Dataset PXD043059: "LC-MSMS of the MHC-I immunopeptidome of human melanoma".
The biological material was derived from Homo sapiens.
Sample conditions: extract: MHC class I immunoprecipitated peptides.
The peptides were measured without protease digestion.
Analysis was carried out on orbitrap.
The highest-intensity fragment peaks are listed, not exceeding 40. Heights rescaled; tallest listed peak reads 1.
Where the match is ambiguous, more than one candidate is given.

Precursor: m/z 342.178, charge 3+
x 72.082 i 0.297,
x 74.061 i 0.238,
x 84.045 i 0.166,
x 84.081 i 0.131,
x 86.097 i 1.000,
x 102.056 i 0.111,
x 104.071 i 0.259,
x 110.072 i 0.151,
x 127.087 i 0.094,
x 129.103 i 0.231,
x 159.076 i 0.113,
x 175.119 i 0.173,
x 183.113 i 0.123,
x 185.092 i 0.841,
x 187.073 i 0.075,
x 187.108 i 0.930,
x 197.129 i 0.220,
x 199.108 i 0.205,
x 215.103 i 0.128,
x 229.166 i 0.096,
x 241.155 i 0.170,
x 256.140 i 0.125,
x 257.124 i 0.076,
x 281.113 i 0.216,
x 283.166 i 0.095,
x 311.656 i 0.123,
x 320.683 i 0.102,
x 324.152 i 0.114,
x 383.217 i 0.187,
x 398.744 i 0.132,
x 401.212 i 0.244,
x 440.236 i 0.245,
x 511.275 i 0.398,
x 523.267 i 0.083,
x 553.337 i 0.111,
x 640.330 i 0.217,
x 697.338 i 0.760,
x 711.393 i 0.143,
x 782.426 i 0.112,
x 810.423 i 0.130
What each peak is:
  175.119 y1
  383.217 y3
  511.275 y5
  256.140 y5²⁺
  697.338 y7
  810.423 y8
  215.103 b2
  311.656 y6-H2O²⁺
  187.108 a2
  159.076 int(GE-CO)
  187.073 int(GE)
  72.082 imm(V)
  84.045 imm(E-H2O)
  86.097 imm(L/I)
  102.056 imm(E)
  110.072 imm(H)
Top candidate: DVLGEGAHAR (confident, 98%)
Calculated mass: 1023.5098 Da | Bonds covered: 5 of 9 | Protein match: MAP kinase-interacting serine/threonine-protein kinase 2 (MKNK2, Q9HBH9) | Residues: 88-97 | Species: Homo sapiens